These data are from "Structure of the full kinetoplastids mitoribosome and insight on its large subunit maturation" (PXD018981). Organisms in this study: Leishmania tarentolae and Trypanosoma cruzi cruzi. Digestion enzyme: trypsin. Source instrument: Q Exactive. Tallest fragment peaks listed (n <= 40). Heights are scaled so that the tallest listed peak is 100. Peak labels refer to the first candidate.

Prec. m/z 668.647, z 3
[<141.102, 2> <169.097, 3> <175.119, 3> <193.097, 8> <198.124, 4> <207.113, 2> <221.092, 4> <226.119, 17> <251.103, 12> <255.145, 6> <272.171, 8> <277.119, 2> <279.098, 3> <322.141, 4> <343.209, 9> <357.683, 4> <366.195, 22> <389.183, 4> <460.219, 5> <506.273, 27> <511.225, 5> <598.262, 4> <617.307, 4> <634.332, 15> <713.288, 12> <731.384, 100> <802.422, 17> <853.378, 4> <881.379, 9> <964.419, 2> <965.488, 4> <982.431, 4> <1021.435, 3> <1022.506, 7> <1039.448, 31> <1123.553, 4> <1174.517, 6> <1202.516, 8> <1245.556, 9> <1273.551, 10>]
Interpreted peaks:
ion	m/z
internal PA-CO	141.10
internal PA	169.10
y1	175.12
internal GY-CO	193.10
internal PQ-CO	198.12
internal GY	221.09
internal PQ	226.12
a2	251.10
y2-NH3	255.15
y2	272.17
b2	279.10
internal TGY	322.14
y3	343.21
y6-NH3++	357.68
y6++	366.20
internal PQY	389.18
internal YAPQ	460.22
y4	506.27
b9-H2O++	511.23
b4	598.26
y5-NH3	617.31
y5	634.33
b5	713.29
y6	731.38
y7	802.42
b7	881.38
b8-H2O	964.42
y8	965.49
b8	982.43
b9-H2O	1021.44
y9	1022.51
b9	1039.45
y10	1123.55
a10	1174.52
b10	1202.52
a11	1245.56
b11	1273.55
Best hit: DYYRDPATGYAPQYAPR
Assignment confidence: 0.99
PTMs: none | Elemental formula: C91H126N24O28 | Calculated monoisotopic mass: 2002.9173 Da | Backbone bonds with an ion: 13 of 16 | Protein: Uncharacterized protein (LtaPh_2719700, A0A640KKQ5) | Location: 127-143 | Protein's organism: Leishmania tarentolae